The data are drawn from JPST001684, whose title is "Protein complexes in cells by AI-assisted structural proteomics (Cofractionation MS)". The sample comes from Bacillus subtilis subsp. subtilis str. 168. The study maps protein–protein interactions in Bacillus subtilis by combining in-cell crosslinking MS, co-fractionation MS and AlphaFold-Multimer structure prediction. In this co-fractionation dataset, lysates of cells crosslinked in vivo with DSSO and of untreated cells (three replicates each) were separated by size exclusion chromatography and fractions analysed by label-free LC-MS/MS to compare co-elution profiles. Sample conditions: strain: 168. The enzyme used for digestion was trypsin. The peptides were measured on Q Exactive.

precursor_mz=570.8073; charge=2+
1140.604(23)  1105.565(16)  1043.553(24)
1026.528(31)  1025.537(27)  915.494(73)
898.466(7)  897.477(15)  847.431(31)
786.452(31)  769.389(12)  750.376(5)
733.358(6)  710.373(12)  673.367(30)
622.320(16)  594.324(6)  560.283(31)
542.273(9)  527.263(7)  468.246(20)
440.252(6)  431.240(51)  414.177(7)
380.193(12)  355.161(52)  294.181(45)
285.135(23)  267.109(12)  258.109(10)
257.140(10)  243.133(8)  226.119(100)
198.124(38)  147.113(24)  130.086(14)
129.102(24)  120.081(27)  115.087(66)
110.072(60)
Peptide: PQEIIEHFK
Estimated probability: 0.99
Lower-ranked matches: none close
Chemical formula: C53H81N13O15 | Calculated mass: 1139.5975 Da | Precursor error: +2.2 ppm | Explained intensity: 88% | Backbone bonds with an ion: 8 of 8 | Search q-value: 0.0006 | Protein match: Citrate synthase 2 (citZ, P39120) | Protein positions: 73-81 | Species: Bacillus subtilis | Cleavage: one end was not made by the enzyme
Explained peaks: 147.113 y1 | 294.181 y2 | 431.240 y3 | 560.283 y4 | 673.367 y5 | 786.452 y6 | 915.494 y7 | 1043.553 y8 | 226.119 b2 | 355.161 b3 | 468.246 b4 | 710.373 b6 | 847.431 b7 | 129.102 y1-H2O | 130.086 y1-NH3 | 542.273 y4-H2O | 897.477 y7-H2O | 898.466 y7-NH3 | 1025.537 y8-H2O | 1026.528 y8-NH3 | 198.124 a2 | 440.252 a4 | 1140.604 p | 243.133 int EI | 257.140 int HF-CO | 258.109 int QE | 267.109 int EH | 285.135 int HF | 380.193 int IEH | 414.177 int EHF | 527.263 int IEHF | 110.072 immonium H | 120.081 immonium F